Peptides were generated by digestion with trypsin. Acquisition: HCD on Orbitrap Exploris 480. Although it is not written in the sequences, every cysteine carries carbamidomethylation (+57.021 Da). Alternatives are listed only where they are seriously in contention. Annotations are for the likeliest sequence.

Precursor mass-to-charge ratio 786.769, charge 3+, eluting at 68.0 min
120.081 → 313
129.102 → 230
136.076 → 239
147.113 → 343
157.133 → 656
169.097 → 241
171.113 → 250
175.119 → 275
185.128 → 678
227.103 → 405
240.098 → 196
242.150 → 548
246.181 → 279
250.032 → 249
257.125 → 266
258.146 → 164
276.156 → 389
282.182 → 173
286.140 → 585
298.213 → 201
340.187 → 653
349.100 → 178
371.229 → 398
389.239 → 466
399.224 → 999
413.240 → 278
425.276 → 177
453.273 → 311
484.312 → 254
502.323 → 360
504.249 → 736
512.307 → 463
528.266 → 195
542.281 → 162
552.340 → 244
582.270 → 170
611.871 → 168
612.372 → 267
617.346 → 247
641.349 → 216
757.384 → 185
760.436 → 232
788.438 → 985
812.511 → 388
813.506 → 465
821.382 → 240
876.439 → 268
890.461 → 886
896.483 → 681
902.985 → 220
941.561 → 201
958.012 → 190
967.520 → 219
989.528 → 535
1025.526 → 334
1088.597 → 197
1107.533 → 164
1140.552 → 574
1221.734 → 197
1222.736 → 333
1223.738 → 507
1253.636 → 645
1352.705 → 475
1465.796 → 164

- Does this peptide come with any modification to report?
  The answer is no.

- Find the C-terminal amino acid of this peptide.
  Residue: lysine (K).

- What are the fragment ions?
  y1 +K 147.113 | y2 +V 246.181 | y8 896.483 | y9 +E 1025.526 | y10 +D 1140.552 | y11 +L 1253.636 | y12 +V 1352.705 | y13 +I 1465.796 | y16++ +PEL 902.985 | b2 +AL 185.128 | b3 +I 298.213 | y1-H2O 129.102 | y17-H2O++ 958.012 | a2 157.133 | PTS internal 286.140 | PEL internal 340.187 | PELI internal 453.273 | PELIV internal 552.340

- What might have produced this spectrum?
  ALIQQPELIVLDEPTSHLDVK
Probability correct: 99%

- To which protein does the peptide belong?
  ATP-binding cassette domain-containing protein (GQ588_01740, A0A857DG44), residues 154 to 174.

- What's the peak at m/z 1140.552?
  At m/z 1140.552 the ion is y10, which denotes the last 10 residues (DEPTSHLDVK), charge 1+.

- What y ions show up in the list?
  y1, y2, y8, y9, y10, y11, y12, y13 and y16.

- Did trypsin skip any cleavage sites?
  No missed cleavages.